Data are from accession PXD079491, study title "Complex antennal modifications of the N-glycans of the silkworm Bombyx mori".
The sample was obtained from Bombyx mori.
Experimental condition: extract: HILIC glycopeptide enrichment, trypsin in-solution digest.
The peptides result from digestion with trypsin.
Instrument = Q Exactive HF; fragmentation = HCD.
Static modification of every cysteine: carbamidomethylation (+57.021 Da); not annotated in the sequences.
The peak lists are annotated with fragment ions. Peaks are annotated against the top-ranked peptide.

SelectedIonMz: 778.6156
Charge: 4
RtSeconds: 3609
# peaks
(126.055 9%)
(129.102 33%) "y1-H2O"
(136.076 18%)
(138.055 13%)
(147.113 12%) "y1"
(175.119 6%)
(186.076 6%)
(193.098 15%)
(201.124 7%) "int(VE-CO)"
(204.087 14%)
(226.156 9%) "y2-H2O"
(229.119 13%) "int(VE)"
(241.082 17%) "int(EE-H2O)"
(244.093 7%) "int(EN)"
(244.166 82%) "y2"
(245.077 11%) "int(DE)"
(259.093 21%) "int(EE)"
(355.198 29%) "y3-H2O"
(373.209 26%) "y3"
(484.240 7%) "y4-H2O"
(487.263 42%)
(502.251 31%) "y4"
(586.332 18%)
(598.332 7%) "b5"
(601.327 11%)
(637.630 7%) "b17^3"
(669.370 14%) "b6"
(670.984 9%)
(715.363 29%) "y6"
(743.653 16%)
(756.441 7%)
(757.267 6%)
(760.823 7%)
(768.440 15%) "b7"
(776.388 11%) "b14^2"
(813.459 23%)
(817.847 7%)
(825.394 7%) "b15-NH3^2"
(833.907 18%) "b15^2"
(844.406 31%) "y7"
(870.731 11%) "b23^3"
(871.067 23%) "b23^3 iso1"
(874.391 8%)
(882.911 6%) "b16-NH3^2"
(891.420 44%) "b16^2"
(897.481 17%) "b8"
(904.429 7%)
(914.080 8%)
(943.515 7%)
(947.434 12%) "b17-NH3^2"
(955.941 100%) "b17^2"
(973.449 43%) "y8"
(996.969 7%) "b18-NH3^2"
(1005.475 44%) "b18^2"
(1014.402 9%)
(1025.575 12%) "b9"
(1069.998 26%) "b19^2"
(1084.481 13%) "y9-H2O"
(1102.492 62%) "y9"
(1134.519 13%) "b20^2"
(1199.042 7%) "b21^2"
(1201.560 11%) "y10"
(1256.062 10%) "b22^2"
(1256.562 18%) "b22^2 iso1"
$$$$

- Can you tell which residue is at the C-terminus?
  K, lysine.

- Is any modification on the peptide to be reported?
  No, none.

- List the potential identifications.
  KVQNQAVEKPAENDDDEVEEENVEEPK
Assignment confidence: confident
Further peaks fit a co-eluting peptide: GPPPNQGGAQGDEGQEGGIVPSQR (3+), giving 175.119: y1; 487.263: y4; 586.332: y5; 756.441: y7; 813.459: y8; 904.429: b10